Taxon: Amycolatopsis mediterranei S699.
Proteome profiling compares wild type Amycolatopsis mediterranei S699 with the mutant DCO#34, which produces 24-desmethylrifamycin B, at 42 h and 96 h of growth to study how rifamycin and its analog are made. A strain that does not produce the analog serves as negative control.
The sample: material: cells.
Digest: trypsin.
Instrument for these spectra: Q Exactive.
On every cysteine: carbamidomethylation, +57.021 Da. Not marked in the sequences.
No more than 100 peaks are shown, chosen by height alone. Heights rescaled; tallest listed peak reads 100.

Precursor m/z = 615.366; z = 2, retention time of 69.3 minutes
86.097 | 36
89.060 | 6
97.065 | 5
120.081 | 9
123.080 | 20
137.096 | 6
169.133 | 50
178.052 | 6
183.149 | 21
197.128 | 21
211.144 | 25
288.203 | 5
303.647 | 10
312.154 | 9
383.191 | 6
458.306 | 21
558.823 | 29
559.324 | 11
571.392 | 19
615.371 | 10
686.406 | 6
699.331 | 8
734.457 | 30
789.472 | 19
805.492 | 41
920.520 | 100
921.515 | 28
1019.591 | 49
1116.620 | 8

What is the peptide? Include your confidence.
LPVDAYLGLLR
Conf.: 0.99

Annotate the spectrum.
- y8, 920.520
- int(PV-CO), 169.133
- y9, 1019.591
- y7, 805.492
- imm L/I, 86.097
- y6, 734.457
- y10^2, 558.823
- b2, 211.144
- int(PV), 197.128
- y4, 458.306
- a2, 183.149
- y5, 571.392
- y10^2 M+1, 559.324
- int(PVD), 312.154
- int(PVDA), 383.191
- y2, 288.203

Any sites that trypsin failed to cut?
No missed sites.

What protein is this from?
alcohol dehydrogenase (NADP(+)) (RAM_02285, A0A9R0U5V7), residues 250 to 260.

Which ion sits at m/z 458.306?
At m/z 458.306: y4, corresponding to the last 4 residues (GLLR), charge 1+.